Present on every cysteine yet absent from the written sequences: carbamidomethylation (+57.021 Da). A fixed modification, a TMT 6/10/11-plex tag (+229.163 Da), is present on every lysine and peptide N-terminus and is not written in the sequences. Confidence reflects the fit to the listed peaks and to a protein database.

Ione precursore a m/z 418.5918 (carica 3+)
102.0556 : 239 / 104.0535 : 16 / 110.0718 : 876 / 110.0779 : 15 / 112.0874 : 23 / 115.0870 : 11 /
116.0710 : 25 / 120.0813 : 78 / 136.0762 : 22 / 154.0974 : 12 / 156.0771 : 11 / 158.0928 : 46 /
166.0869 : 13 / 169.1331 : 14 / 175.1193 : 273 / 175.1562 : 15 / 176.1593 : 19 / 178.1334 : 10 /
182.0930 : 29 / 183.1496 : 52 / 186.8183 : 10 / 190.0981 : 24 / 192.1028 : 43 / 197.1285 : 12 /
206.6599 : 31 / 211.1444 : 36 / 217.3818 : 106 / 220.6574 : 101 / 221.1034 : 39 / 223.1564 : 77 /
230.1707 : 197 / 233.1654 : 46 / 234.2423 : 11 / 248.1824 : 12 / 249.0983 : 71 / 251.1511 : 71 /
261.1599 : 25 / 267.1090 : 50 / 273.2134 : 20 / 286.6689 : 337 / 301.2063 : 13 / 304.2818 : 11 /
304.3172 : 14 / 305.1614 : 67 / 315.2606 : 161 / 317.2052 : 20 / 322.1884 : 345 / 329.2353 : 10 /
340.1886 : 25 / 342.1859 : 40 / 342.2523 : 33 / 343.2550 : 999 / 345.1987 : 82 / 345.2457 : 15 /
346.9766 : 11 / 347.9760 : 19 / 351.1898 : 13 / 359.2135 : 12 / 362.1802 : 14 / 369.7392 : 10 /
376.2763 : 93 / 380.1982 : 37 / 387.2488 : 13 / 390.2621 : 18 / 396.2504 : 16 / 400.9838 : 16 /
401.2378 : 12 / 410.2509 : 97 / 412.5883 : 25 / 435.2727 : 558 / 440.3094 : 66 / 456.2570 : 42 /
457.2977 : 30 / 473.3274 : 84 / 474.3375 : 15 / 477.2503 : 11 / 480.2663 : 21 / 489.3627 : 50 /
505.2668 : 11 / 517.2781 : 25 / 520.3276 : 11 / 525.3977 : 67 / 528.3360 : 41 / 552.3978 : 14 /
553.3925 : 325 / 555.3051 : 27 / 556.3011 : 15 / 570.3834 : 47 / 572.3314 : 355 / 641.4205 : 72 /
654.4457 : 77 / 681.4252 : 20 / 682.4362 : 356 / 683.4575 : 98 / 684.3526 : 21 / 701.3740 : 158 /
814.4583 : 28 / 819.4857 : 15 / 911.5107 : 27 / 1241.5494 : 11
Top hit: IPLEHIFR, probability 99%
Modifications: only the fixed ones
Molecular formula: C57[13C]4H97N14[15N]O13
Calculated monoisotopic mass: 1252.7495 Da
Bond coverage: 7 of 7
Source protein: Raftlin lipid raft linker 1 (Rftn1, A0ABK0M184)
Protein positions: 109-116
Taxon: Rattus norvegicus
Precursor neutral mass: 1252.754 Da
Order not shown by the fragments: none
Peaks accounted for: {"imm. E": 102.0556, "imm. H": 110.0718, "imm. R-NH3": 112.0874, "imm. F": 120.0813, "y1-NH3": 158.0928, "y1": 175.1193, "PL-CO internal": 183.1496, "PL internal": 211.1444, "HI-CO internal": 223.1564, "tag ion": 230.1707, "IF-CO internal": 233.1654, "EH-H2O internal": 249.0983, "HI internal": 251.1511, "IF internal": 261.1599, "EH internal": 267.1090, "y4²⁺": 286.6689, "y2-NH3": 305.1614, "a1": 315.2606, "y2": 322.1884, "PLE internal": 340.1886, "y5-H2O²⁺": 342.1859, "b1": 343.2550, "y5²⁺": 351.1898, "b5²⁺": 410.2509, "precursor-H2O³⁺": 412.5883, "y3": 435.2727, "b2": 440.3094, "y7²⁺": 456.2570, "PLEH internal": 477.2503, "a3": 525.3977, "b3": 553.3925, "y4-NH3": 555.3051, "y4": 572.3314, "b4": 682.4362, "y5-NH3": 684.3526, "y5": 701.3740, "y6": 814.4583, "y7": 911.5107}

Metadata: In terms of species, the sample is from Rattus norvegicus. Sample conditions: material: adenohypophysis; multiplexed conditions: negative control and GnRH (gonadorelin) treated. Digest: trypsin. Fragmentation by HCD; spectra measured on Q Exactive HF.